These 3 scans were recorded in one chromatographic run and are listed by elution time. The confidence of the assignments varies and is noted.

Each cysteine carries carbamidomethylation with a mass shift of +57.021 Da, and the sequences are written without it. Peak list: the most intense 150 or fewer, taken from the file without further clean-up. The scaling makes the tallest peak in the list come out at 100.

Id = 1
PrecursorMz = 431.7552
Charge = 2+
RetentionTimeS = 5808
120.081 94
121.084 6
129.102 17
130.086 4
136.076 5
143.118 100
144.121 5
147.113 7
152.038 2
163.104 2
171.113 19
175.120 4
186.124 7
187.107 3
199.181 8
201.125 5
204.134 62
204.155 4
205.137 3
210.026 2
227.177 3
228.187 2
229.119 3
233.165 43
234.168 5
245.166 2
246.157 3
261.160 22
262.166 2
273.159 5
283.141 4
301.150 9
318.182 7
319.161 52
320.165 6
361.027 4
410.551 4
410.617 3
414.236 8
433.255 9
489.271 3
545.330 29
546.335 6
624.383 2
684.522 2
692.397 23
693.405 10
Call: GLFIIDGK
Certainty: 70%
Peaks accounted for: 120.081 = immonium F, 121.084 = immonium F 13C, 129.102 = y1-H2O, 130.086 = y1-NH3, 143.118 = a2, 144.121 = a2 13C, 147.113 = y1, 171.113 = b2, 186.124 = y2-H2O, 187.107 = y2-NH3, 199.181 = internal-II-CO, 201.125 = internal-ID-CO, 204.134 = y2, 205.137 = y2 13C, 227.177 = internal-II, 229.119 = internal-ID, 233.165 = internal-LF-CO, 234.168 = internal-LF-CO 13C, 261.160 = internal-LF, 262.166 = internal-LF 13C, 301.150 = y3-H2O, 318.182 = b3, 319.161 = y3, 320.165 = y3 13C, 414.236 = y4-H2O, 489.271 = internal-FIID, 545.330 = y5, 546.335 = y5 13C, 692.397 = y6, 693.405 = y6 13C

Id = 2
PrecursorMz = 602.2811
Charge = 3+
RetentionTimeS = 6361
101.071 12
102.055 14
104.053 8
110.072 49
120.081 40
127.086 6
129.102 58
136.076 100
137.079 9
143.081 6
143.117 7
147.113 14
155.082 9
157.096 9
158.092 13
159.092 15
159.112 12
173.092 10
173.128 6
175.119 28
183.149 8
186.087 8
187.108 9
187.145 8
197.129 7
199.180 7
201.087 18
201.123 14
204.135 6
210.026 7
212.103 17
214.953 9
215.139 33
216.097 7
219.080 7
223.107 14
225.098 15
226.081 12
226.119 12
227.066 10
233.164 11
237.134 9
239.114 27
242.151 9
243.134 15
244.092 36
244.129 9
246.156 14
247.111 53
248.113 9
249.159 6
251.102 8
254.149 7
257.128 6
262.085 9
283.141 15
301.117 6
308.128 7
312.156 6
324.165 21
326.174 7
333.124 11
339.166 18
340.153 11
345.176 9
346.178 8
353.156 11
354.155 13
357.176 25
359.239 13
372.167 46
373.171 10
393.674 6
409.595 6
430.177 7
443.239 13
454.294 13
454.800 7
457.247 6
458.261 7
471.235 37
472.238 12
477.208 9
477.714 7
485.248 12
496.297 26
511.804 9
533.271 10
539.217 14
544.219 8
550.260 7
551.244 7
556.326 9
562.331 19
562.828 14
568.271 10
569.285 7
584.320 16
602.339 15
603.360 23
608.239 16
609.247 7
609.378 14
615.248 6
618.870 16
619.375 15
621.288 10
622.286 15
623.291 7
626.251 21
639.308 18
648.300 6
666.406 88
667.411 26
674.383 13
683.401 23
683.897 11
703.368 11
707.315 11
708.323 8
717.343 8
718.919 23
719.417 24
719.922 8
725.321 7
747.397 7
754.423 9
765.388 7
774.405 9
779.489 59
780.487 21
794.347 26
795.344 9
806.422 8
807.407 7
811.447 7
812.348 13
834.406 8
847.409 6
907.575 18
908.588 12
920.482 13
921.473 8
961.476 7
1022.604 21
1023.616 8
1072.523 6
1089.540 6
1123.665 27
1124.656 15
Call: THNGESVSYLFSHVPM
Certainty: 85%
Modifications: none
Molecular formula: C80H117N21O25S
Monoisotopic mass: 1803.8250 Da
Cleavages seen: 8 of 15
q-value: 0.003
Peaks accounted for: 102.055 = immonium E, 104.053 = immonium M, 110.072 = immonium H, 120.081 = immonium F, 136.076 = immonium Y, 137.079 = immonium Y 13C, 239.114 = b2, 247.111 = y2, 248.113 = y2 13C, 324.165 = internal-SHV, 353.156 = b3, 354.155 = b7-H2O++, 372.167 = internal-FSH, 373.171 = internal-GESV, 471.235 = internal-FSHV, 472.238 = internal-FSHV 13C, 485.248 = internal-LFSH, 539.217 = b5, 608.239 = b6-H2O, 609.247 = b6-H2O 13C, 626.251 = b6, 707.315 = b7-H2O, 708.323 = b7-H2O 13C, 717.343 = y6, 725.321 = b7, 794.347 = b8-H2O, 795.344 = b8-H2O 13C, 812.348 = b8

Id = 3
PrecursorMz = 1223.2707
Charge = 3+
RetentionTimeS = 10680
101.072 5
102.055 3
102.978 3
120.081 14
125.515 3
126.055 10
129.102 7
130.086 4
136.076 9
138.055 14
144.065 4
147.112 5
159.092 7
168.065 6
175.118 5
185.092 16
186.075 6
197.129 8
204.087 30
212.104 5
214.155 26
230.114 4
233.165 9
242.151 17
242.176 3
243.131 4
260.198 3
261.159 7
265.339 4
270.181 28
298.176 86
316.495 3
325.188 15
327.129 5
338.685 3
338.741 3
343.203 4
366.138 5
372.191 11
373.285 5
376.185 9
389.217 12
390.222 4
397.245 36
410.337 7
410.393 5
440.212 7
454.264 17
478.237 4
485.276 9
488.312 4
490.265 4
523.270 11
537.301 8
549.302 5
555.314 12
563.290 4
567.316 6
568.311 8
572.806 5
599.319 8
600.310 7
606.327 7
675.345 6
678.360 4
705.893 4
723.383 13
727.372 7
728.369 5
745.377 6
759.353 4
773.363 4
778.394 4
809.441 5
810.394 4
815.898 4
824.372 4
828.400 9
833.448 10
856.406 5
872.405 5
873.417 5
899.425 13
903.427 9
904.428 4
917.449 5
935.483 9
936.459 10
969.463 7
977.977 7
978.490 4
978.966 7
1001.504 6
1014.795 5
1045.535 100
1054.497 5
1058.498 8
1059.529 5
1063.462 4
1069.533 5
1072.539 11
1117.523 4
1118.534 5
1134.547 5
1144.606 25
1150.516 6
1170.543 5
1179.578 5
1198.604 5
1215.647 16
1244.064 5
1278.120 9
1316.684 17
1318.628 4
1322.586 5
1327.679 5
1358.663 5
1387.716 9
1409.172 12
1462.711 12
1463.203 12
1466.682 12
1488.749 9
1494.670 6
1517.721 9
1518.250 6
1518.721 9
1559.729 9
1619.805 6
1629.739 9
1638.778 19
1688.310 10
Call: QIFLDQPNLLELECPINICGDIHGQFDDLLK
Certainty: 90%
Modifications: only the fixed ones
Molecular formula: C163H255N41O51S2
Monoisotopic mass: 3666.8062 Da
Cleavages seen: 12 of 30
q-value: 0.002
Peaks accounted for: 101.072 = a1, 102.055 = immonium E, 120.081 = immonium F, 129.102 = y1-H2O, 130.086 = y1-NH3, 147.112 = y1, 214.155 = a2, 242.151 = b2, 260.198 = y2, 372.191 = b3-NH3, 373.285 = y3, 389.217 = b3, 390.222 = b3 13C, 485.276 = b4-NH3, 488.312 = y4, 599.319 = b5-H2O, 600.310 = b5-NH3, 727.372 = b6-H2O, 728.369 = b6-H2O 13C, 745.377 = b6, 759.353 = y13++, 815.898 = y14++, 935.483 = y8, 969.463 = y17-NH3++, 977.977 = y17++, 1072.539 = y9, 1170.543 = y20-NH3++, 1358.663 = b23-NH3++, 1517.721 = y13, 1518.721 = y13 13C

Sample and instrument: Sample organism: Dreissena rostriformis bugensis. Sample details: material: digestive gland. Protease used: trypsin. The mass spectrometer used for acquisition was Q Exactive HF-X.